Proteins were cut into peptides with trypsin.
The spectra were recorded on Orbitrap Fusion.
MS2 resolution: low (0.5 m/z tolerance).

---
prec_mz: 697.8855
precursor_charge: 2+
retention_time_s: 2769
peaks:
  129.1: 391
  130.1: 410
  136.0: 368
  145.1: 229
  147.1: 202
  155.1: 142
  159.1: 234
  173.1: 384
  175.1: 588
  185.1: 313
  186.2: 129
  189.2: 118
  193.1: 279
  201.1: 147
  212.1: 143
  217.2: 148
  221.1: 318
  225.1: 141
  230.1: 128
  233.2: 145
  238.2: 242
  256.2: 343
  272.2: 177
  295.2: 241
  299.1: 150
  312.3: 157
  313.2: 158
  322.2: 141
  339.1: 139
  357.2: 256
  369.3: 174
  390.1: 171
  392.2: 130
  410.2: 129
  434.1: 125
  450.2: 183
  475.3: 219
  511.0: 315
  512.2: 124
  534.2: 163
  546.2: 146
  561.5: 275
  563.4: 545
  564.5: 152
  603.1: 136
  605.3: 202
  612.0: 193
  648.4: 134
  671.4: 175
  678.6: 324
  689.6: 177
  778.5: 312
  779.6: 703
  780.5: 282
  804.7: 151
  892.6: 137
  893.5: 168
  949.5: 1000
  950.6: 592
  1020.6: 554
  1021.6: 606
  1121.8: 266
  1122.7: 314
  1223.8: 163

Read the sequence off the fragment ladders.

The precursor has m/z 697.8855 and charge 2+, which gives a neutral mass of 1393.756 Da.

Stepping through the y ions from the C-terminus, beginning from water plus a proton (19.018):
y1 175.1: +156.1 = R
y2 322.2: +147.1 = F
y3 450.2: +128.0 = K/Q
y4 563.4: +113.2 = L/I
y5 678.6: +115.2 = D
y6 779.6: +101.0 = T
y7 892.6: +113.0 = L/I
y8 949.5: +56.9 = G
y9 1020.6: +71.1 = A
y10 1121.8: +101.2 = T
MH+ minus the last y ion: 273.0 = a mass that would fit C(+57.02) + L/I, or S + W

Result: [gap 273.0]TAGLTDL(K/Q)FR, incomplete where a mass is shown. Each L may be isoleucine.

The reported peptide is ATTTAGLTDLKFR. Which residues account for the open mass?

- ATT: calculated 273.132, observed 273.0
Peptide mass: 1393.757 Da (calculated).

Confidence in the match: high
Ion assignments: 145.1 is a2, 155.1 is b2-H2O, 173.1 is b2, 175.1 is y1, 256.2 is b3-H2O, 322.2 is y2, 357.2 is b4-H2O, 450.2 is y3, 475.3 is y8 2+ or a6, 511.0 is y9 2+, 561.5 is y10 2+, 563.4 is y4, 564.5 is y4 isotope, 612.0 is y11 2+, 678.6 is y5, 779.6 is y6, 780.5 is y6 isotope, 892.6 is y7, 949.5 is y8, 950.6 is y8 isotope, 1020.6 is y9, 1121.8 is y10